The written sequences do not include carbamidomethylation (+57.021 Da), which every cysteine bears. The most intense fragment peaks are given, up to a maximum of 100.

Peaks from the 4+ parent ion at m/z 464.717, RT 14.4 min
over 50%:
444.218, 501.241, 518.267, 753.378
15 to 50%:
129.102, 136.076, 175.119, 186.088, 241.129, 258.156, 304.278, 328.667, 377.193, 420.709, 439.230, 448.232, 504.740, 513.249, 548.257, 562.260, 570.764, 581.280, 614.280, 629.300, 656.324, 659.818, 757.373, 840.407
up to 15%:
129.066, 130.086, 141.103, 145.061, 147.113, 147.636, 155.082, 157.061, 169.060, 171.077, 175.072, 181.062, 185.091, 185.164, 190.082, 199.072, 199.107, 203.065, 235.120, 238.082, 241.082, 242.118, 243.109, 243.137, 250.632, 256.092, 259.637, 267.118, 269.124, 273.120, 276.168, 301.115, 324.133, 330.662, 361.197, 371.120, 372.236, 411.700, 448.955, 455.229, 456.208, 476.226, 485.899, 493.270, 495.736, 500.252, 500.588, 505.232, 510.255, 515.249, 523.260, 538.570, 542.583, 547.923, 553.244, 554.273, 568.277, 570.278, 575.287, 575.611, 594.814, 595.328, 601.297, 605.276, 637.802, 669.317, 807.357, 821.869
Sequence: TRADGQSDGQSPHASWR - high
PTMs: none
Calculated mass: 1854.8357 Da
Intensity explained: 50%
Backbone bonds with an ion: 12 of 16
Protein match: Beta'-coat protein (TGGT1_235020, S7UVW7)
Protein's organism: Toxoplasma gondii
Precursor neutral mass: 1854.839 Da
Peaks accounted for: internal SD-28 175.072, y_1 175.119, internal SP 185.091, internal GQ 186.088, internal SD 203.065, internal PH 235.120, b_2-17 241.129, b_5-18^2 242.118, b_2 258.156, internal GQS 273.120, internal DGQ 301.115, y_5^2 328.667, y_2 361.197, y_6^2 377.193, y_7-18^2 411.700, y_7^2 420.709, b_4 444.218, y_3 448.232, y_8-17^2 476.226, b_5 501.241, y_9-17^2 504.740, y_9^2 513.249, y_10^2 570.764, y_11-18^2 605.276, y_11^2 614.280, b_6 629.300, y_5 656.324, y_6 753.378, y_7 840.407

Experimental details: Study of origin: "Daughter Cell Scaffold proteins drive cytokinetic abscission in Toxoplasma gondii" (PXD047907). The sample was sourced from Toxoplasma gondii GT1. Recorded for this sample: material: tachyzoites. Peptides were generated by digestion with trypsin. The data come from Q Exactive.